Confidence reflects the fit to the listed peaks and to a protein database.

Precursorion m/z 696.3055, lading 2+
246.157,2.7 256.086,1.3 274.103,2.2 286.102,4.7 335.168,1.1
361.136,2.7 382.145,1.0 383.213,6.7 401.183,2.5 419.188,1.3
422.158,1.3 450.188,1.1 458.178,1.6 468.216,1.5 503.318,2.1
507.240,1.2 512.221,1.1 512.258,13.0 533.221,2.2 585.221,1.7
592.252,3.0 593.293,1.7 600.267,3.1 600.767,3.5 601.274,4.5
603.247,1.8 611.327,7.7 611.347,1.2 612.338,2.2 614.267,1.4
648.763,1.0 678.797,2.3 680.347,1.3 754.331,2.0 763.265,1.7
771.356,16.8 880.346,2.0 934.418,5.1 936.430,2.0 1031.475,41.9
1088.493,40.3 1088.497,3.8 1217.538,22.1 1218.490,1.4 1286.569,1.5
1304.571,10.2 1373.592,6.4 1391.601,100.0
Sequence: SSEGPYC[Carbamidomethyl]VEHAR, 99%
Error: +2.1 ppm
Share of listed intensity explained: 86%
Bonds covered: 10 of 11
Residues whose order the peaks leave open: A11-R12
Fragment annotation: 246.157 y2 +AR, 383.213 y3 +H, 512.258 y4 +E, 611.327 y5 +V, 771.356 y6 +C[Carbamidomethyl], 934.418 y7 +Y, 1031.475 y8 +P, 1088.493 y9 +G, 1217.538 y10 +E, 1304.571 y11 +S, 361.136 b4, 880.346 b8, 754.331 y6-17, 507.240 y8-18^2, 600.267 y10-18^2, 1286.569 y11-18, 286.102 b3-18, 603.247 b6-18, 763.265 b7-18, 1391.601 precursor, 274.103 SEG internal, 600.767 y10-18^2+i, 601.274 y10-18^2+2i

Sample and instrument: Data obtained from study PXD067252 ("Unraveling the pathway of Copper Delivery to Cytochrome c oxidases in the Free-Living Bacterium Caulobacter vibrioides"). Source organism: Caulobacter vibrioides NA1000. Sample conditions: strain: NA1000; material: whole cells. Protease for the digest: trypsin. MS used: timsTOF Pro.